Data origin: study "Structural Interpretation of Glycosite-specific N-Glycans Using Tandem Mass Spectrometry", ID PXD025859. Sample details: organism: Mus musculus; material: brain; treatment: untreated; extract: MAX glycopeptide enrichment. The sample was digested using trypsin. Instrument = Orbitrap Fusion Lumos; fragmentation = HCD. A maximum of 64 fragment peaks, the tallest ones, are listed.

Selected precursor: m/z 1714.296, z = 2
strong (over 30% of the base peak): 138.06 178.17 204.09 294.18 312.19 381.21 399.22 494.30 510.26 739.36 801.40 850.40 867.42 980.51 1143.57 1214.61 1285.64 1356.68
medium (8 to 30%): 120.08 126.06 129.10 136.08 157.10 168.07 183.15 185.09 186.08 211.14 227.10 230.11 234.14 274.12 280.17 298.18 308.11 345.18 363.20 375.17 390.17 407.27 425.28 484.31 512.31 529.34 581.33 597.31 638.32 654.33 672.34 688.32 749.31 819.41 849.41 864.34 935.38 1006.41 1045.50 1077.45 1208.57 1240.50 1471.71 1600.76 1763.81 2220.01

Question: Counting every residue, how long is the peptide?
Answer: Peptide length = 30 residues.

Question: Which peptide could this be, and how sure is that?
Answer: SPLTIC[Carbamidomethyl]FPEYPGSNTYEDAAAYIQTQFESK (near certain)

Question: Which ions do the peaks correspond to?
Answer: 120.08 [imm F] | 129.10 [y1-H2O] | 136.08 [imm Y] | 157.10 [a2] | 183.15 [int PL-CO] | 185.09 [b2] | 211.14 [int PL] | 227.10 [int PE] | 230.11 [int QT] | 234.14 [y2] | 274.12 [int IC[Carbamidomethyl]] | 280.17 [b3-H2O] | 294.18 [int PLT-H2O] | 298.18 [b3] | 308.11 [int C[Carbamidomethyl]F] | 312.19 [int PLT] | 345.18 [y3-H2O] | 375.17 [int TIC[Carbamidomethyl]] | 381.21 [b4-H2O] | 390.17 [int PEY] | 399.22 [b4] | 425.28 [int PLTI] | 484.31 [a5] | 494.30 [b5-H2O] | 510.26 [y4] | 512.31 [b5] | 638.32 [y5] | 654.33 [b6-H2O] | 672.34 [b6] | 739.36 [y6] | 801.40 [b7-H2O] | 819.41 [b7] | 849.41 [y7-H2O] | 850.40 [y7-NH3] | 867.42 [y7] | 980.51 [y8] | 1045.50 [b9] | 1143.57 [y9] | 1208.57 [b10] | 1214.61 [y10] | 1285.64 [y11] | 1356.68 [y12] | 1471.71 [y13] | 1600.76 [y14] | 1763.81 [y15] | 2220.01 [y20]

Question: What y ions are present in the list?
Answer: y2, y4, y5, y6, y7, y8, y9, y10, y11, y12, y13, y14, y15 and y20.